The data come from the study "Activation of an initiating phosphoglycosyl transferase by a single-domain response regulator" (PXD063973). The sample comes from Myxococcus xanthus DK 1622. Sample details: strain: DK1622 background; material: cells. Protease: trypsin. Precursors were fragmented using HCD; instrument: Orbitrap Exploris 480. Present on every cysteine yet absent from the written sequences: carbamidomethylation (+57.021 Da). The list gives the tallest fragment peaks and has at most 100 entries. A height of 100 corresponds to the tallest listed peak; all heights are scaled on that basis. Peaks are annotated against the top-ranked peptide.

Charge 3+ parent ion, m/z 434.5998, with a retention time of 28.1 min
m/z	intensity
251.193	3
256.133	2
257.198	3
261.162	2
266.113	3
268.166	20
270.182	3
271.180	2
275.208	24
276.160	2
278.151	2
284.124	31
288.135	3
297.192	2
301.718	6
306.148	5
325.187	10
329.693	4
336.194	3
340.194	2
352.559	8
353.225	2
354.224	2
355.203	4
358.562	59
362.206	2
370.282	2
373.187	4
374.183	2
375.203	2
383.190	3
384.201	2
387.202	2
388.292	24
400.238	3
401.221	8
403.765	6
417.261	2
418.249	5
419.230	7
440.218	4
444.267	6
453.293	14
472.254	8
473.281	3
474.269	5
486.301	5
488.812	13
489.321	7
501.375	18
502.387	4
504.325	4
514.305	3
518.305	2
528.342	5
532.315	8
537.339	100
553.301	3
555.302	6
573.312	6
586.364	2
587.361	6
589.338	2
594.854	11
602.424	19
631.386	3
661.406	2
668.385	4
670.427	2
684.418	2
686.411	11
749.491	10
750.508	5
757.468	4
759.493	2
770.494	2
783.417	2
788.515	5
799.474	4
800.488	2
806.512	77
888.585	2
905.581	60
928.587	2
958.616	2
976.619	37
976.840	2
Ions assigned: y2+ = 275.21, y3+ = 388.29, y4+ = 501.38, y4++ = 251.19, y5+ = 602.42, y5++ = 301.72, y6+ = 749.49, y7+ = 806.51, y7++ = 403.77, y8+ = 905.58, y8++ = 453.29, y9+ = 976.62, y9++ = 488.81, y10++ = 537.34, y10+++ = 358.56, y11++ = 594.85, b6+ = 553.30, y2-H2O+ = 257.20, y3-H2O+ = 370.28, y9-H2O+ = 958.62, int PAV = 268.17, int DPA = 284.12, int PAVG = 325.19, int FTL = 362.21, int AVGF = 375.20, int DPAV = 383.19, int GFTL = 419.23, int PAVGF = 472.25
Candidate sequences:
- IDPAVGFTLLKK | 0.99
PTMs: none | Calculated monoisotopic mass: 1300.7755 Da | Mass error: +1.6 ppm | Bonds covered: 10 of 11 | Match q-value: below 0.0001 | Organism: Myxococcus xanthus